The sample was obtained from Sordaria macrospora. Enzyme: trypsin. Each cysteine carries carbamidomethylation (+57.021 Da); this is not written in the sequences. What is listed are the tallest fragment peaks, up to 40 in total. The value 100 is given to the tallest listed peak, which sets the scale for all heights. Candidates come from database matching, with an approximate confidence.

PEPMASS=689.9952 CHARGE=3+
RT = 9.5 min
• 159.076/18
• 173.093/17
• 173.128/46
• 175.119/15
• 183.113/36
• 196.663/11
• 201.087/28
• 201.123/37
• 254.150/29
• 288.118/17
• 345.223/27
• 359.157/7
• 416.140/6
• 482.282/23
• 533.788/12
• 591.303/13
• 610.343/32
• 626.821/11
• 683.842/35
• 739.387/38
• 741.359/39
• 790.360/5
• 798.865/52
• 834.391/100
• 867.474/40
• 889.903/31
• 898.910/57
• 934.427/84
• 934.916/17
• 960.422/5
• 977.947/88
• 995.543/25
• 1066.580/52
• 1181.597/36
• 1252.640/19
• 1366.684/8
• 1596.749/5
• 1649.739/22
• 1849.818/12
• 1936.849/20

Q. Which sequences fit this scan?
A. ISAEADN[Deamidated]NADAQKEQHGIR, 0.95

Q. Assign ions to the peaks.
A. 159.076 int SA | 173.093 int AE-28 | 173.128 a2 | 175.119 y1 | 183.113 b2-18 | 201.087 int AE | 201.123 b2 | 254.150 b3-18 | 288.118 int SAE | 345.223 y3 | 359.157 int SAEA | 416.140 int ADN[Deamidated]N | 482.282 y4 | 533.788 y9^2+ | 591.303 y10^2+ | 610.343 y5 | 626.821 y11^2+ | 683.842 y12^2+ | 739.387 y6 | 741.359 y13^2+ | 790.360 y14-17^2+ | 798.865 y14^2+ | 834.391 y15^2+ | 867.474 y7 | 889.903 y16-18^2+ | 898.910 y16^2+ | 934.427 y17^2+ | 977.947 y18^2+ | 995.543 y8 | 1066.580 y9 | 1181.597 y10 | 1252.640 y11 | 1366.684 y12 | 1596.749 y14 | 1649.739 y15-18 | 1849.818 y17-18 | 1936.849 y18-18

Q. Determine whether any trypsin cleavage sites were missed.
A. The number of missed sites is 1: after K13.

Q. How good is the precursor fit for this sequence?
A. Error in ppm: +1.0 (calculated m/z 689.9945).